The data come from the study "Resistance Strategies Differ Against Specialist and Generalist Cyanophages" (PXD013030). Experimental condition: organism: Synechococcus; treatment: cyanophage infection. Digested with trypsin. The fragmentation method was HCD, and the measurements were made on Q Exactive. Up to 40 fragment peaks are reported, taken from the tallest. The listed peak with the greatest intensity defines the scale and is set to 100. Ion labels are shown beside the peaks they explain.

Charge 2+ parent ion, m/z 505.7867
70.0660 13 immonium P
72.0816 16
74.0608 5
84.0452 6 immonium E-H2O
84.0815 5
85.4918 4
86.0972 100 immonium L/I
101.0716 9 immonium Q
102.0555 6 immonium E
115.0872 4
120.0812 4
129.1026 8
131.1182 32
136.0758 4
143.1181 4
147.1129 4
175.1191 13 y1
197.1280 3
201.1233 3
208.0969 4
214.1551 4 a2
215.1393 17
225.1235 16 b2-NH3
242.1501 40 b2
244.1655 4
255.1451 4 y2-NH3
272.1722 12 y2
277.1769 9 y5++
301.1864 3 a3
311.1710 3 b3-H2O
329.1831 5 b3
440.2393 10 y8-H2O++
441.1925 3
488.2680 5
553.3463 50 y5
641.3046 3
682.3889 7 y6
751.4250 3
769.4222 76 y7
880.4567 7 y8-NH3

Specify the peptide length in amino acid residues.
A total of 9 residues.

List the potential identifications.
LQSEPALPR (prob. 99%)

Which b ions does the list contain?
b2 and b3.